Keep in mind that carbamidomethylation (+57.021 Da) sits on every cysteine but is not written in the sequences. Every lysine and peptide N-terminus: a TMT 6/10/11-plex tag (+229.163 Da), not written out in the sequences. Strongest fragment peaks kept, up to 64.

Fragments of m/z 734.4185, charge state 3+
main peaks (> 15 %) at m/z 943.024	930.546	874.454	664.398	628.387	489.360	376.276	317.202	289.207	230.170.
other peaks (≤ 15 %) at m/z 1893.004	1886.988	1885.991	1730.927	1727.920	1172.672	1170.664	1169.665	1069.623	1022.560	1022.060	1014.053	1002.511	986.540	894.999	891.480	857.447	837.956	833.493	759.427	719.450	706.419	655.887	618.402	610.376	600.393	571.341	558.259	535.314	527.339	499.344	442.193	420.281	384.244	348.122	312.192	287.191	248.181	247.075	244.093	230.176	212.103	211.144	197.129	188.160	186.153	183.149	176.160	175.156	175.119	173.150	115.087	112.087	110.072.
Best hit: SPLTMDQIRPNTELK
Confidence: confident
Mods: only the fixed ones
Monoisotopic mass: 2200.2291 Da
Matched intensity: 72%
Backbone bonds with an ion: 12 of 14
Source protein: Ubiquitin conjugation factor E4 A (UBE4A, Q14139)
Species: Homo sapiens
Measured neutral mass: 2200.234 Da
Marked peaks: 376.276: y1 | 489.360: y2 | 618.402: y3 | 719.450: y4 | 833.493: y5 | 930.546: y6 | 664.398: y9^2 | 837.956: y12^2 | 943.024: y14^2 | 317.202: b1 | 527.339: b3 | 628.387: b4 | 759.427: b5 | 874.454: b6 | 1002.511: b7 | 600.393: y3-H2O | 1069.623: y7-NH3 | 535.314: y7-NH3^2 | 655.887: y9-NH3^2 | 610.376: b4-H2O | 289.207: a1 | 499.344: a3 | 183.149: int. PL-CO | 211.144: int. PL | 212.103: int. PN | 244.093: int. DQ | 247.075: int. MD | 312.192: int. PLT | 348.122: int. TMD | 442.193: int. PNTE | 558.259: int. PLTMD | 112.087: immonium R-NH3 | 230.170: whole tag

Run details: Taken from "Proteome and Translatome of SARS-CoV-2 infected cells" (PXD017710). The biological material was derived from Homo sapiens. Experimental condition: run type: fraction series; material: cells; fraction: 6. Digestion enzyme: trypsin. For these measurements the instrument was Q Exactive HF and fragmentation was done by HCD.